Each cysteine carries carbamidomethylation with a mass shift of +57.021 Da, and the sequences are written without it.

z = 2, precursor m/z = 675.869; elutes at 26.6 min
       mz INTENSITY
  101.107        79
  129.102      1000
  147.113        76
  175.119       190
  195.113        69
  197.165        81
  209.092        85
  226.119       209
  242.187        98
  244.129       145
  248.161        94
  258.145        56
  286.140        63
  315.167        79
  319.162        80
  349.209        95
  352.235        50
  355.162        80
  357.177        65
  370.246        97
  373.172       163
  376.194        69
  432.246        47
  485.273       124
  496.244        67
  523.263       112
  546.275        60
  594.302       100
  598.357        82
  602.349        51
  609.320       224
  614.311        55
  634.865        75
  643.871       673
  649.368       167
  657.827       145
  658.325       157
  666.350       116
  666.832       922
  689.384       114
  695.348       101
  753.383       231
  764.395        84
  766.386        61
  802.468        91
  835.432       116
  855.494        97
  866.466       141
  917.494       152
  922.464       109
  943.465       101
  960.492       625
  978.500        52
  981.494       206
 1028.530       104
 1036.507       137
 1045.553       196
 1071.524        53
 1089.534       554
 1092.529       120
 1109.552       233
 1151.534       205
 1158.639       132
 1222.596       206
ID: KLQDLSGLM(+15.99)TTK
Assignment confidence: almost certain
Formula: C57H103N15O20S; Matched intensity: 47%; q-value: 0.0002; Precursor neutral mass: 1349.723 Da; Termini: one end was not made by the enzyme; Stretches of unproven order: K1-L2, G7-L8
Identified fragments: 101.107 (a1); 129.102 (y1-H2O); 147.113 (y1); 242.187 (b2); 248.161 (y2); 258.145 (internal LSG); 349.209 (y3); 352.235 (b3-H2O); 357.177 (internal LQD); 370.246 (b3); 373.172 (internal DLSG); 432.246 (y4-CH4SO); 485.273 (b4); 496.244 (y4); 546.275 (y10-H2O++); 594.302 (b11-NH3++); 598.357 (b5); 602.349 (y6-CH4SO); 643.871 (precursor-CH4SO++); 666.350 (y6); 689.384 (y7-CH4SO); 753.383 (y7); 802.468 (y8-CH4SO); 855.494 (b8); 866.466 (y8); 917.494 (y9-CH4SO); 981.494 (y9); 1045.553 (y10-CH4SO); 1092.529 (y10-NH3); 1109.552 (y10); 1158.639 (y11-CH4SO)

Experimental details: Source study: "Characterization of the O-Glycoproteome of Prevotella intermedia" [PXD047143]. Taxonomy: Prevotella intermedia ATCC 25611 = DSM 20706. Experimental condition: strain: ATCC 25611. Digestion enzyme: trypsin. MS/MS acquired on Orbitrap Fusion Lumos.